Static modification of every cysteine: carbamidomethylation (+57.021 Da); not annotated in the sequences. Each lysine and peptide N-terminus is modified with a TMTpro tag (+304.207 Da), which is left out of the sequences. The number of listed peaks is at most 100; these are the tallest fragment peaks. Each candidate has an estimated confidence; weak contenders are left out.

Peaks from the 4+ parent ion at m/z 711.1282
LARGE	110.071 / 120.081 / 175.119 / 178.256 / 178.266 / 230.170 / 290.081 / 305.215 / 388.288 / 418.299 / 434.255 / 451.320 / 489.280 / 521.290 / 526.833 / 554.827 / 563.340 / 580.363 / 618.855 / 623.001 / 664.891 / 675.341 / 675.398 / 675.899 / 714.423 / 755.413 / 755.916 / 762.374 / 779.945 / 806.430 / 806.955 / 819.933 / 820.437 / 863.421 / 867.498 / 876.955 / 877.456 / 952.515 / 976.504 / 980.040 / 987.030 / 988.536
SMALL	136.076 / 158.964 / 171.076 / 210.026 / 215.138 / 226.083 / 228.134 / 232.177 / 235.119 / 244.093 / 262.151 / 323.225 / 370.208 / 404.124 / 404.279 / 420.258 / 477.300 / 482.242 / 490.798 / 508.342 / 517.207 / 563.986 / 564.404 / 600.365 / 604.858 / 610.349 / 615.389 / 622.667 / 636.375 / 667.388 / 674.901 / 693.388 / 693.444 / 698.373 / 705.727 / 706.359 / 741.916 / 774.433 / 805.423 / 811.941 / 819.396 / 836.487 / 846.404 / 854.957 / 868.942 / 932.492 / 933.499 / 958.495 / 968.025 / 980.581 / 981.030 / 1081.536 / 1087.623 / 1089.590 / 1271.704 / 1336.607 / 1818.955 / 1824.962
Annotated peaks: y1 175.12, y2 262.15, y4 489.28, y6 675.34, y7 762.37, y8 863.42, y9 976.50, y10 1089.59, b1 418.30, b5 867.50, b5 2+ 434.26, b6 980.58, b6 2+ 490.80, b7 2+ 554.83, b8 2+ 618.86, b9 2+ 675.40, b10 2+ 755.41, b11 2+ 819.93, b12 2+ 876.96, b13 2+ 933.50, y9-H2O 958.50, b14-H2O 2+ 981.03, internal IQQ 370.21, internal CEN 404.12, internal ICEN 517.21, H immonium 110.07, tag ion 305.22, b9 2+ isotope 675.90, b10 2+ isotope 755.92
Shortlist: {"IPQSHIQQICENILTSGENLSR": 0.99}
Modifications: only the fixed ones
Formula: C114[13C]7H202N34[15N]2O40S
Mass error: +2.2 ppm
Explained intensity: 43%
Source protein: Glutathione S-transferase LANCL1 (Lancl1, O89112)
Species: Mus musculus
Neutral mass: 2840.484 Da
Order taken from the database: P2-H5, G17-E18, N19-L20

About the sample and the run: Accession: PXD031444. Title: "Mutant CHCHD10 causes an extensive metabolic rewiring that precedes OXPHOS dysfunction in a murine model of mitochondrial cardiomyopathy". The sample comes from Mus musculus. Sample conditions: material: heart. Digestion was done with trypsin. Mass spectrometer: Orbitrap Fusion Lumos. Fragmentation method: HCD.